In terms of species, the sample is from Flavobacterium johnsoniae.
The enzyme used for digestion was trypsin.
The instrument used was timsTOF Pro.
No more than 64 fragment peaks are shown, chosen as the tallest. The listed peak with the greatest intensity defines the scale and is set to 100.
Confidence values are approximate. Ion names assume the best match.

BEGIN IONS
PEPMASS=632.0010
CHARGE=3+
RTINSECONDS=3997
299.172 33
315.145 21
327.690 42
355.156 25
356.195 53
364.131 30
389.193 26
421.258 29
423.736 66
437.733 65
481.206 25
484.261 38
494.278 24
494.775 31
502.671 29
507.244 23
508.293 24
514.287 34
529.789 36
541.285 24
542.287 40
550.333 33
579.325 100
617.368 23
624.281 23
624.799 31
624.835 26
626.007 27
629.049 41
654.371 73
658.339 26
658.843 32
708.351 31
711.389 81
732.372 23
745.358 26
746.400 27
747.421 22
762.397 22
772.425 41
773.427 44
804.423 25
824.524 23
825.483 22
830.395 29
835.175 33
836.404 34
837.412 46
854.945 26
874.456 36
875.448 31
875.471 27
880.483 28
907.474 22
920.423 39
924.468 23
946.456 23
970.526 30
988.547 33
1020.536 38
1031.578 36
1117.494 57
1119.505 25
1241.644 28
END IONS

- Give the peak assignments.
  421.26 is y3; 508.29 is y4; 579.33 is y5; 907.47 is y8; 1020.54 is y9; 484.26 is b4; 541.29 is b5; 654.37 is b6; 327.69 is b6(2+); 711.39 is b7; 356.20 is b7(2+); 874.46 is b8; 437.73 is b8(2+); 494.28 is b9(2+); 529.79 is b10(2+); 658.34 is b12(2+); 970.53 is b9-NH3; 626.01 is p-H2O(3+); 299.17 is int. QGI; 658.84 is b12(2+) iso1

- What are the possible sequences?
  RAQQGIGYLAQEASVFR 99%

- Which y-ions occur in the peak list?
  y3, y4, y5, y8 and y9.

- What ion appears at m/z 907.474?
  The ion y8 gives the peak at m/z 907.474; it corresponds to the last 8 residues (AQEASVFR), charge 1+.

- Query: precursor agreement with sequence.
  The theoretical m/z is 632.0025, which gives an error of -2.4 ppm.